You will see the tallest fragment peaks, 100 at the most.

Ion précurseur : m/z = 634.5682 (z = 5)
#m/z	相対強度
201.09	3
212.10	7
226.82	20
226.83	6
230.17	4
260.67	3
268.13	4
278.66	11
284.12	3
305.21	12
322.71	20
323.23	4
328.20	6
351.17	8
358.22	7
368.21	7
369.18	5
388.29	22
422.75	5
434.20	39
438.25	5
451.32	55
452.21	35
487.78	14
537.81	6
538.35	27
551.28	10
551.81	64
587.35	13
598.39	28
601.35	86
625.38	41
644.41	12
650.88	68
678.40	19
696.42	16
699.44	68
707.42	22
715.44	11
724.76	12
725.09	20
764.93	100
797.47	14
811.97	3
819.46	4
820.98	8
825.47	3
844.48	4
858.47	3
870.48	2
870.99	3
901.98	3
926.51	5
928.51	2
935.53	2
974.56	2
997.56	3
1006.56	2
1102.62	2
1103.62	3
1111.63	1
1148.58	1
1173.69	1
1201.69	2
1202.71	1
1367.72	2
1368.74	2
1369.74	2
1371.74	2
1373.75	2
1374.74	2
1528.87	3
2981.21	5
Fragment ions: AE internal = 201.09; PN internal = 212.10; y2-H2O++ = 260.67; whole tag = 305.21; b5++ = 438.25; y1 = 451.32; b6++ = 487.78; y2 = 538.35; b7++ = 551.81; b8++ = 601.35; y3 = 625.38; PNK[TMTpro] internal = 644.41; b9++ = 650.88; y4-H2O = 678.40; y4 = 696.42; b10++ = 707.42; b14+++ = 724.76; b14+++ isotope = 725.09; b11++ = 764.93; y5 = 797.47; y10-H2O++ = 811.97; y10++ = 820.98; PNK[TMTpro]AE internal = 844.48; b5-NH3 = 858.47; b13++ = 870.48; b13++ isotope = 870.99; y6 = 926.51; b6 = 974.56; y7 = 997.56; b7 = 1102.62; a8 = 1173.69; b8 = 1201.69; b11 = 1528.87
Possible sequences: {"[TMTpro]-DREGIVQVVLDPNK[TMTpro]AETASSK[TMTpro]": "very strong"}
Elemental formula: C119[13C]21H237N31[15N]6O44; Precursor mass error: +2.3 ppm; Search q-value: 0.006; Protein's organism: Bdellovibrio bacteriovorus; Precursor neutral mass: 3167.805 Da; Order not fixed by the main ion series: D1-I5, P12-N13

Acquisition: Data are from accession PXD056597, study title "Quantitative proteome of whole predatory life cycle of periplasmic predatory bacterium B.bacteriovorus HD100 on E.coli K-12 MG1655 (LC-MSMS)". The material is from Bdellovibrio bacteriovorus HD100. Sample details: strain: HD100 and K-12 MG1655; material: cell pellet; genotype: wild type; medium: Ca/HEPES buffer. enzyme=trypsin. Tandem mass spectra were obtained on Orbitrap Fusion Lumos.